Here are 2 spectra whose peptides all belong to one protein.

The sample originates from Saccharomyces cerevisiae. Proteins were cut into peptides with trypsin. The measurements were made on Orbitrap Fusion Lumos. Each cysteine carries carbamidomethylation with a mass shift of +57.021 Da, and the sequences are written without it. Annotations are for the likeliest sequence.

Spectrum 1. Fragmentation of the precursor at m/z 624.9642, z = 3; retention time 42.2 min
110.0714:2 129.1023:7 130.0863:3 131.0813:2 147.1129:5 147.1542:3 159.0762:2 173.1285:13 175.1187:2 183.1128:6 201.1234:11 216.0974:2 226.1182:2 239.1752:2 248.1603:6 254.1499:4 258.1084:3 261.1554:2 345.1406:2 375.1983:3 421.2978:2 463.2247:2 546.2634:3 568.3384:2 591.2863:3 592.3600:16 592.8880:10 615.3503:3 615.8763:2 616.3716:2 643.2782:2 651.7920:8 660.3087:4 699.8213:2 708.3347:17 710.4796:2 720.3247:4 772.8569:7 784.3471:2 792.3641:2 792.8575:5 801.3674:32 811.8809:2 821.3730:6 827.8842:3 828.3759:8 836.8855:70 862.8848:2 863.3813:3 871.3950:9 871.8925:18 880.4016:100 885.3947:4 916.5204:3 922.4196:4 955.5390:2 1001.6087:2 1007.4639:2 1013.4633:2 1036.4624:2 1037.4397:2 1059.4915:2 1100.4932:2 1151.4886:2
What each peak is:
| m/z | ion |
|---|---|
| 880.4016 | y17²⁺ |
| 836.8855 | y16²⁺ |
| 801.3674 | y15²⁺ |
| 871.8925 | y17-NH3²⁺ |
| 708.3347 | y13²⁺ |
| 173.1285 | a2 |
| 201.1234 | b2 |
| 871.3950 | y17-H2O²⁺ |
| 828.3759 | y16-NH3²⁺ |
| 651.7920 | y12²⁺ |
| 129.1023 | y1-H2O |
| 772.8569 | y14²⁺ |
| 183.1128 | b2-H2O |
| 792.8575 | y15-NH3²⁺ |
| 147.1129 | y1 |
| 660.3087 | y7 |
| 254.1499 | b3-H2O |
| 375.1983 | y4 |
| 827.8842 | y16-H2O²⁺ |
| 546.2634 | y6 |
| 258.1084 | internal-AGE |
| 130.0863 | y1-NH3 |
| 345.1406 | internal-SAGE |
| 699.8213 | y13-NH3²⁺ |
| 643.2782 | y7-NH3 |
| 216.0974 | internal-SAG |
| 131.0813 | y2²⁺ |
| 261.1554 | y2 |
| 792.3641 | y15-H2O²⁺ |
| 1059.4915 | y10 |
| 159.0762 | internal-SA |
Ranking:
1. ISAGELNERNENGNGGNK, probability 0.99

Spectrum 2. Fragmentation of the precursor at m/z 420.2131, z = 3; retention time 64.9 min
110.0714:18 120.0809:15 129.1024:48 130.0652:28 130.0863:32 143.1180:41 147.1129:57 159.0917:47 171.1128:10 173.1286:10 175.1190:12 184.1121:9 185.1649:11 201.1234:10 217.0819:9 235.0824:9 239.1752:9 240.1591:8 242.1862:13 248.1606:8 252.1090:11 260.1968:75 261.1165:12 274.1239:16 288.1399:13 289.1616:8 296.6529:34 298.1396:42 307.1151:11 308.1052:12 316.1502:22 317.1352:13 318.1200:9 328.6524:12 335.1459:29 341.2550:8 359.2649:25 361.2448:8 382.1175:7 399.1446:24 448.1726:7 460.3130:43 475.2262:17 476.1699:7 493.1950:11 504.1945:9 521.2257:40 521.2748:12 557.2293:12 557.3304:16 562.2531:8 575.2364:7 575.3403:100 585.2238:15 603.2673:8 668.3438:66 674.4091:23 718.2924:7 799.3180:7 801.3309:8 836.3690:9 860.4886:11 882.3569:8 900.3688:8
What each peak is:
| m/z | ion |
|---|---|
| 575.3403 | y5 |
| 260.1968 | y2 |
| 147.1129 | y1 |
| 129.1024 | y1-H2O |
| 159.0917 | imm. W |
| 460.3130 | y4 |
| 298.1396 | internal-VDT-H2O |
| 521.2257 | b4-CH4SO |
| 130.0863 | y1-NH3 |
| 335.1459 | b3-CH4SO |
| 359.2649 | y3 |
| 399.1446 | b3 |
| 674.4091 | y6 |
| 316.1502 | internal-VDT |
| 110.0714 | imm. H |
| 557.3304 | y5-H2O |
| 585.2238 | b4 |
| 242.1862 | y2-H2O |
| 557.2293 | a4 |
| 860.4886 | y7 |
| 252.1090 | internal-NH |
| 173.1286 | internal-TV-CO |
| 201.1234 | internal-TV |
| 217.0819 | internal-DT |
| 836.3690 | b7-CH4SO |
| 882.3569 | b7-H2O |
| 341.2550 | y3-H2O |
| 900.3688 | b7 |
| 382.1175 | b3-NH3 |
| 799.3180 | b6 |
Ranking:
1. M(+15.99)NHWVDTVLK, probability 0.98

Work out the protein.
Glycerophosphocholine phosphodiesterase GDE1 (GDE1, Q02979).

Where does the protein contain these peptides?
ISAGELNERNENGNGGNK (652-669), MNHWVDTVLK (1081-1090).

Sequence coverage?
Coverage = 28/1223 residues = 2%.